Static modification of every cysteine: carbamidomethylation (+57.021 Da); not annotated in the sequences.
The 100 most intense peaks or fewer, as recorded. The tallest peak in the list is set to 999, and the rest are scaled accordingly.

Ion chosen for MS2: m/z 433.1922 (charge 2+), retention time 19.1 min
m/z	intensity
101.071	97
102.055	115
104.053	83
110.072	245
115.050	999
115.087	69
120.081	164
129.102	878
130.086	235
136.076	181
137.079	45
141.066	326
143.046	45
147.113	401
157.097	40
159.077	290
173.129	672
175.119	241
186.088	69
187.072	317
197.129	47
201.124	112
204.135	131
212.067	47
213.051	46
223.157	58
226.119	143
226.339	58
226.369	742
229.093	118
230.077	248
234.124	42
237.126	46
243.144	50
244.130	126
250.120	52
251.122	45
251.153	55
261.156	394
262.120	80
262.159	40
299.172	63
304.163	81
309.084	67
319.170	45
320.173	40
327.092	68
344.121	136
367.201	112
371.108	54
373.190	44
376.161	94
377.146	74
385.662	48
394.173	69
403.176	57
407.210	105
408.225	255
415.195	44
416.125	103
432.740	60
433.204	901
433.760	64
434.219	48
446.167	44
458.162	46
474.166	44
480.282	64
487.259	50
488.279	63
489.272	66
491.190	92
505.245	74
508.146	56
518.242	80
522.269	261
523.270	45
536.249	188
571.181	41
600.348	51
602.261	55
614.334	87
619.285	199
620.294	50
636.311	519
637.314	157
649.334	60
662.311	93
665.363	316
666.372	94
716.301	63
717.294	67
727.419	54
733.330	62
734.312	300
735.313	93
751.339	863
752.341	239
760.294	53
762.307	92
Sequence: [Carbamyl]-ADNNFNK, good, 85%
Molecular formula: C35H52N12O14; Calculated mass: 864.3726 Da; Bonds covered: 6 of 6; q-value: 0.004; Protein match: Immunoglobulin G-binding protein A (spa, P38507); Protein positions: 154-160; Taxon: Staphylococcus aureus; Measured neutral mass: 864.370 Da
Matched peaks: {"115.050": "b1", "120.081": "imm(F)", "129.102": "y1-H2O", "130.086": "y1-NH3", "147.113": "y1", "212.067": "b2-H2O", "230.077": "b2", "243.144": "y2-H2O", "244.130": "y2-NH3", "261.156": "y2", "262.159": "y2 isotope", "327.092": "b3-NH3", "344.121": "b3", "376.161": "internal NNF", "408.225": "y3", "458.162": "b4", "491.190": "internal DNNF", "505.245": "y4-NH3", "522.269": "y4", "523.270": "y4 isotope", "619.285": "y5-NH3", "636.311": "y5", "637.314": "y5 isotope", "733.330": "y6-H2O", "734.312": "y6-NH3", "735.313": "y6-NH3 isotope", "751.339": "y6", "752.341": "y6 isotope"}

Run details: Sample source (organism): Homo sapiens. The study tests whether a molecular glue-based PROTAC (CV2a), linking a 14-3-3/ERα stabilizer to a VHL ligand, stabilizes the 14-3-3/ERα complex in cells. MCF7 cells were treated with vehicle (DMSO) or 10 µM CV2a for 6 or 24 h, and endogenous 14-3-3 was immunoprecipitated and its interactors were profiled by label-free LC-MS/MS. Recorded for this sample: strain: MCF7; material: cells; extract: pan-14-3-3 immunoprecipitation. The peptides come from proteins digested with trypsin. Note that the data were acquired on Orbitrap Exploris 480 with HCD fragmentation.